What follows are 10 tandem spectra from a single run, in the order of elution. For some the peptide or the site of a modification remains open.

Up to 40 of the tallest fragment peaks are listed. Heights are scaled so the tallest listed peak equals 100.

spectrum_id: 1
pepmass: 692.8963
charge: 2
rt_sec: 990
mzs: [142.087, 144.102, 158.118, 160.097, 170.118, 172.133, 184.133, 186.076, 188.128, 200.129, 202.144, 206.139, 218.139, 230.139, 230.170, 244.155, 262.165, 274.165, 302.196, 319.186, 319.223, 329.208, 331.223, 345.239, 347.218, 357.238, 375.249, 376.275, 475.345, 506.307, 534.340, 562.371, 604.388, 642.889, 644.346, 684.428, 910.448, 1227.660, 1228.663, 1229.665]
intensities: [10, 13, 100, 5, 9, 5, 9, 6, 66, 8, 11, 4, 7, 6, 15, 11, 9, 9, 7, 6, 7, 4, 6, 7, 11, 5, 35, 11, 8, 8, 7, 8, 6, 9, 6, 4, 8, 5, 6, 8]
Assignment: [+229.1629]-GK[+100.0160]EHEVK[+229.1629]
Reliability: about even, 40%
Explained peaks: 230.17 = cleaved tag, 376.28 = y1, 475.35 = y2, 604.39 = y3, 644.35 = b3, 910.45 = b5

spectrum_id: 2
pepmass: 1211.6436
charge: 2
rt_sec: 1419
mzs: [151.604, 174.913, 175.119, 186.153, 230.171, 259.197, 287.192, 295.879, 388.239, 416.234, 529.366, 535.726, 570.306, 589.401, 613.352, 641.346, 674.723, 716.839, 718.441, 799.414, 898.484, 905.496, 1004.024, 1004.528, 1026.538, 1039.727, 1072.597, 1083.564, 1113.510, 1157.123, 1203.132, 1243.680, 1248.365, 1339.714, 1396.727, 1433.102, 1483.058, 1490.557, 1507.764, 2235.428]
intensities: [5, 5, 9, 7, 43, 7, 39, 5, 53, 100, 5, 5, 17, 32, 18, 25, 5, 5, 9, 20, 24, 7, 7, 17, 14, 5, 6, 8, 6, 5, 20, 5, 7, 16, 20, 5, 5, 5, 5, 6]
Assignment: [+229.1629]-GEPGATGVQGPP[+15.9949]GPAGEEGK[+229.1629]R
Reliability: more likely than not, 70%
Explained peaks: 175.12 = y1, 230.17 = cleaved tag, 259.20 = a1, 287.19 = b1, 388.24 = a2, 416.23 = b2, 570.31 = b4, 589.40 = y3, 613.35 = a5, 641.35 = b5, 718.44 = y4, 799.41 = b7, 898.48 = b8, 1004.02 = y19++, 1004.53 = y19++ isotope, 1026.54 = b9, 1072.60 = y8, 1083.56 = b10, 1203.13 = prec-NH3++, 1339.71 = y11, 1396.73 = y12, 1507.76 = y13-NH3

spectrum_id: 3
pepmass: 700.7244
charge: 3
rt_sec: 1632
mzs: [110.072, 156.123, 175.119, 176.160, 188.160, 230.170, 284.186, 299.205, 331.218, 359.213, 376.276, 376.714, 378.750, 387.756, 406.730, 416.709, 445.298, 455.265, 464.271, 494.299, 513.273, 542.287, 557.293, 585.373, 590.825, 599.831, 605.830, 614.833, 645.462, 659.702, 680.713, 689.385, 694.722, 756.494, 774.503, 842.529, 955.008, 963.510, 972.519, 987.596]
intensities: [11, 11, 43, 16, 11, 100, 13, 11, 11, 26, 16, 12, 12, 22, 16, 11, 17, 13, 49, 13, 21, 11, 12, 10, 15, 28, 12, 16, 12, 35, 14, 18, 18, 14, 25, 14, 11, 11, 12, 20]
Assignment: [+229.1629]-EVGK[+229.1629]DVSDEK[+229.1629]LR with a calcium ion in place of two protons (+37.947 Da); the site is not settled
Reliability: about even, 40%
Explained peaks: 175.12 = y1, 230.17 = cleaved tag, 331.22 = a1, 359.21 = b1, 378.75 = y4-H2O++, 387.76 = y4++, 494.30 = b5++, 557.29 = y7++, 645.46 = y3, 694.72 = prec-H2O+++, 756.49 = y4-H2O, 774.50 = y4, 955.01 = b11-NH3++, 987.60 = b5

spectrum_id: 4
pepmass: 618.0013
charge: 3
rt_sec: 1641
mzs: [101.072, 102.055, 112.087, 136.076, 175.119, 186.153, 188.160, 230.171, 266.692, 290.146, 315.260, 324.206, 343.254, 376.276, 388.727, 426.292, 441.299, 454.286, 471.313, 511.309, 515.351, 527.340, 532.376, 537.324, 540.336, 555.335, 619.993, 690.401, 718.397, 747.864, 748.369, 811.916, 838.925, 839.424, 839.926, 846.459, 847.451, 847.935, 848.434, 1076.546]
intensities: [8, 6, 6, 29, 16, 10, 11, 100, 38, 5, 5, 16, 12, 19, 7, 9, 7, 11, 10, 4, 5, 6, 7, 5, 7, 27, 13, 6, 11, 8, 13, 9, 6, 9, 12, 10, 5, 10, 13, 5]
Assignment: [+229.1629]-E[-18.0106]LTYQTEEDRK[+229.1629]
Reliability: more likely than not, 80%
Not ruled out: [+229.1629]-ELT[-18.0106]YQTEEDRK[+229.1629], less likely, 5%
Explained peaks for the first candidate: 101.07 = imm Q, 102.06 = imm E, 112.09 = imm R-NH3, 136.08 = imm Y, 230.17 = cleaved tag, 266.69 = y2++, 324.21 = y3++, 376.28 = y1, 388.73 = y4++, 426.29 = a2, 454.29 = b2, 515.35 = y2-NH3, 527.34 = a3, 532.38 = y2, 537.32 = b3-H2O, 555.34 = b3, 690.40 = a4, 718.40 = b4, 846.46 = b5, 1076.55 = b7

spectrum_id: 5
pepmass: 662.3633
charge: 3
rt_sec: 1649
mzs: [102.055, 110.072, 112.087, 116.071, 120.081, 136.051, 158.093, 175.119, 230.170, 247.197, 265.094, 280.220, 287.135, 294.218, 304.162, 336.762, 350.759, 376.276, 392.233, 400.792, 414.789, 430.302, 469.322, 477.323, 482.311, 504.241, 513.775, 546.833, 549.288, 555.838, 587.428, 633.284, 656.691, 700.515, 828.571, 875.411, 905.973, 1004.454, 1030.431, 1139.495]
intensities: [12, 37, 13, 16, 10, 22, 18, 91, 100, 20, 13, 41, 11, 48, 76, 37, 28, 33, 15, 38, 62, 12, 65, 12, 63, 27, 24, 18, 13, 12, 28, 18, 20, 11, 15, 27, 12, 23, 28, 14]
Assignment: [+229.1629]-K[+229.1629]IQH[+15.9949]ELEEAEER
Reliability: about even, 45%
Not ruled out: [+229.1629]-K[+229.1629]LQH[+15.9949]ELEEAEER, about even, 45%
Explained peaks for the first candidate: 102.06 = imm E, 110.07 = imm H, 112.09 = imm R-NH3, 158.09 = y1-NH3, 175.12 = y1, 230.17 = cleaved tag, 287.14 = y2-NH3, 294.22 = b1++, 304.16 = y2, 350.76 = b2++, 414.79 = b3++, 482.31 = b4-H2O++, 504.24 = y4, 546.83 = b5-H2O++, 555.84 = b5++, 587.43 = b1, 633.28 = y5, 656.69 = prec-NH3+++, 700.52 = b2, 828.57 = b3, 875.41 = y7, 1004.45 = y8, 1139.50 = y9-H2O

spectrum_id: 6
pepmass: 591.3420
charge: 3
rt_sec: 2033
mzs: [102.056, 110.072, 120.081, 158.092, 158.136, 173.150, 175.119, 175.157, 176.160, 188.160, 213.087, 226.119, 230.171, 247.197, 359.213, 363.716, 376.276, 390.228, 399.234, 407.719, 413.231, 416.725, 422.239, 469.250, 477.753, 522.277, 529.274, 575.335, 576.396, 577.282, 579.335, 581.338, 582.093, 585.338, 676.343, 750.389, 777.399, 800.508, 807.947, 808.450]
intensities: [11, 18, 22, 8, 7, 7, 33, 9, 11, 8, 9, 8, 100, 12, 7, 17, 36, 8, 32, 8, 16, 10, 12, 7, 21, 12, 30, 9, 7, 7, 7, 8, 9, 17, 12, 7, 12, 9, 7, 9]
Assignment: [+229.1629]-EK[+229.1629]AEELSLK[+229.1629], carrying a calcium ion in place of two protons (+37.947 Da) at an undetermined site
Reliability: highly likely, 90%
Explained peaks: 102.06 = imm E, 230.17 = cleaved tag, 376.28 = y1, 413.23 = b3++, 477.75 = b4++, 576.40 = y3, 585.34 = prec-H2O+++, 800.51 = y5-H2O

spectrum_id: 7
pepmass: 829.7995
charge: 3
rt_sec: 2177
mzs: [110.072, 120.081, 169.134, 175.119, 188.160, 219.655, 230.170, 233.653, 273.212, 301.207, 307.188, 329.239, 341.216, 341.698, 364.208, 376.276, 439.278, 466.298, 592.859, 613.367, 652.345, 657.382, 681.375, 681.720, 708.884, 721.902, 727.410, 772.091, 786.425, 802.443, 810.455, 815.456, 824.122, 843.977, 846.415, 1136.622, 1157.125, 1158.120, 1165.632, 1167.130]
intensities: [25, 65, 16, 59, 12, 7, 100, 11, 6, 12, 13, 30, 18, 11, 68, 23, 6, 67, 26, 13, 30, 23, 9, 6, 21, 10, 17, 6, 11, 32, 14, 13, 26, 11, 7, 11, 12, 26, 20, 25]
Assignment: [+229.1629]-AEK[+229.1629]EEEELLRPVTTTQR
Reliability: almost certain, 99%
Explained peaks: 175.12 = y1, 230.17 = cleaved tag, 273.21 = a1, 301.21 = b1, 592.86 = y10++, 652.35 = b7++, 657.38 = y11++, 708.88 = b8++, 721.90 = y12++, 786.43 = y13++, 802.44 = y7, 824.12 = prec-NH3+++

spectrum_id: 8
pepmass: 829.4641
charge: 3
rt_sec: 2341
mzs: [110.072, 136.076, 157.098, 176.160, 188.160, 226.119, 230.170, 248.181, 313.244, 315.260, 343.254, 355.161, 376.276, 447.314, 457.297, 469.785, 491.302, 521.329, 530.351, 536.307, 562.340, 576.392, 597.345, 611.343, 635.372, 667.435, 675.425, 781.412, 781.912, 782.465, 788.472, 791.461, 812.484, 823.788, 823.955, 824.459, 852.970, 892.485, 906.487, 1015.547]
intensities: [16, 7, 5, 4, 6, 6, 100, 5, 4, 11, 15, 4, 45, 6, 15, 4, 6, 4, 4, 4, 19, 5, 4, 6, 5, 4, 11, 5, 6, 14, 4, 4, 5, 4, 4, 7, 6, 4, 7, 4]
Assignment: [+229.1629]-INPIDRPGEPENLHIADK[+229.1629]
Reliability: almost certain, 99%
Explained peaks: 110.07 = imm H, 230.17 = cleaved tag, 315.26 = a1, 343.25 = b1, 376.28 = y1, 457.30 = b2, 469.79 = b6++, 491.30 = y2, 562.34 = y3, 611.34 = b9++, 667.44 = b4, 675.43 = y4, 781.41 = b12++, 781.91 = b12++ isotope, 782.47 = b5, 812.48 = y5, 823.79 = prec-NH3+++, 852.97 = y13++, 906.49 = b14++, 1015.55 = y16++

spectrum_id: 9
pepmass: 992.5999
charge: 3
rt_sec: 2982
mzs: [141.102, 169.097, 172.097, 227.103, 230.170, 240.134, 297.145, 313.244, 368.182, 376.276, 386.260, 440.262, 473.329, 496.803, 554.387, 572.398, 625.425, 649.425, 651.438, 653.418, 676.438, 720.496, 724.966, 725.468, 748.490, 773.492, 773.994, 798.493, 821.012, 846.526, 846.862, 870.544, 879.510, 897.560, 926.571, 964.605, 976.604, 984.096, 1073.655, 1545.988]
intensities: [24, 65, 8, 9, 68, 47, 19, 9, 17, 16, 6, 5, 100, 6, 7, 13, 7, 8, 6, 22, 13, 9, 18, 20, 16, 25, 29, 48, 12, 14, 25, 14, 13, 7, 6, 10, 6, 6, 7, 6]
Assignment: [+229.1629]-VPAAPPTK[+100.0160]PEIPPPK[+229.1629]VPEVPK[+229.1629]
Reliability: about even, 40%
Explained peaks: 230.17 = cleaved tag, 240.13 = PAA internal, 376.28 = y1, 473.33 = y2, 554.39 = y3-H2O, 572.40 = y3, 649.43 = PPPK[+229.1629] internal, 651.44 = PPK[+229.1629]V internal, 676.44 = y8++, 724.97 = y9++, 725.47 = y9++ isotope, 748.49 = PPPK[+229.1629]V internal, 773.49 = y10++, 773.99 = y10++ isotope, 798.49 = y5, 897.56 = y6, 1545.99 = y10

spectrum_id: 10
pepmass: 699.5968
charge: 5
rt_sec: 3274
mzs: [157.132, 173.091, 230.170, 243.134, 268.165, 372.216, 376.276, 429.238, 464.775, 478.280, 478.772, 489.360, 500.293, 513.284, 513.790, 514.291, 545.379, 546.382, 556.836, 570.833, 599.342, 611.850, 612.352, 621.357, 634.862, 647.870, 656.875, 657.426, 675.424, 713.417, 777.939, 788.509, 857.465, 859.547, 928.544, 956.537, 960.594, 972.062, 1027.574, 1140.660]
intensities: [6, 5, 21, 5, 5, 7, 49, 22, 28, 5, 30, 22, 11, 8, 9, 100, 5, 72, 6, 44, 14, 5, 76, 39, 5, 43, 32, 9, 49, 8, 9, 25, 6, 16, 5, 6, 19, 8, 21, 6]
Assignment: [+229.1629]-IHC[+57.0215]LDILFALTK[+229.1629]EVLGDSGEM[+15.9949]DALK[+229.1629] with an M+2 precursor
Reliability: about even, 45%
Explained peaks: 230.17 = cleaved tag, 376.28 = y1, 489.36 = y2, 612.35 = a3, 621.36 = b8++, 647.87 = b9-H2O++, 656.88 = b9++, 657.43 = y4-H2O, 675.42 = y4, 713.42 = b10++

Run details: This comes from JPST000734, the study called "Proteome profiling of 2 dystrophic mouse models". The material is from Mus musculus. Sample conditions: strain: C57BL/6 background; material: tibialis anterior muscle; health: mixed: healthy and Duchenne muscular dystrophy models; time: 16 weeks of age; multiplexed genotypes: wild type, mdx, mdx52 (3 mice each); fraction: IEF fraction 66. Digestion: trypsin. Fragmentation: HCD; instrument: Q Exactive.